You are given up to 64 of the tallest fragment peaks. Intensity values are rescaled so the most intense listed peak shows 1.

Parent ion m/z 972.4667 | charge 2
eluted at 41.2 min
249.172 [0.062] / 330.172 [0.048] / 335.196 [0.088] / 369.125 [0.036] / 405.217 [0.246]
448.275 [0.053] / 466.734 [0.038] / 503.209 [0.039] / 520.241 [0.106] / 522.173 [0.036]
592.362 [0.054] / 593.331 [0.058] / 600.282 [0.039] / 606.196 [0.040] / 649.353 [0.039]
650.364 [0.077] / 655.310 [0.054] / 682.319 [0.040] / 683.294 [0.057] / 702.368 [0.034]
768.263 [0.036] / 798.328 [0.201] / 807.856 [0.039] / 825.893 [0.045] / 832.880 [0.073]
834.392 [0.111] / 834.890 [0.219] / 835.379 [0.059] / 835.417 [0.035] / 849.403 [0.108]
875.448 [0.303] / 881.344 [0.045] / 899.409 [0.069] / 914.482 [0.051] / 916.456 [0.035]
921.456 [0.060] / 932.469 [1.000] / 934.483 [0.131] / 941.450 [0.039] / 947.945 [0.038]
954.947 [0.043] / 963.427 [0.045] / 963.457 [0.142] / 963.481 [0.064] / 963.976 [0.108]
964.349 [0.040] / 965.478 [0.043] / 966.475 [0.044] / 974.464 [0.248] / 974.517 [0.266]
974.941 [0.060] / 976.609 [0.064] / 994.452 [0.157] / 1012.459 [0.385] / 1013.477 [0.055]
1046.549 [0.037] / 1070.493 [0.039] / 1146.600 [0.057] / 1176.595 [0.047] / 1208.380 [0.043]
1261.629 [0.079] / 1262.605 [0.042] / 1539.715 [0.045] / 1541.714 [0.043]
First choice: LYQDYDTIGPEGGSLTSK
Confidence: 0.99
Runners-up: none
Calculated mass: 1942.9160 Da; Cleavages seen: 10 of 17; Observed mass: 1942.919 Da; Order taken from the database: L1-Y2, T7-I8, P10-E11, G12-S14, T16-K18
Explained peaks: y3 at 335.196, y4 at 448.275, y7 at 649.353, y9 at 875.448, y10 at 932.469, y10²⁺ at 466.734, y12 at 1146.600, y13 at 1261.629, y15 at 1539.715, y16²⁺ at 834.392, b3 at 405.217, b4 at 520.241, b6 at 798.328, b8 at 1012.459, b4-NH3 at 503.209, b8-H2O at 994.452, p-H2O²⁺ at 963.457, y16²⁺ isotope at 834.890

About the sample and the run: Derived from Bos taurus. Sample conditions: material: feces; setting: rewilded free-ranging herd, forest and coastal foraging; extract: microbial cell protein, in-gel tryptic digest. Digested with trypsin. Acquisition instrument: timsTOF Pro.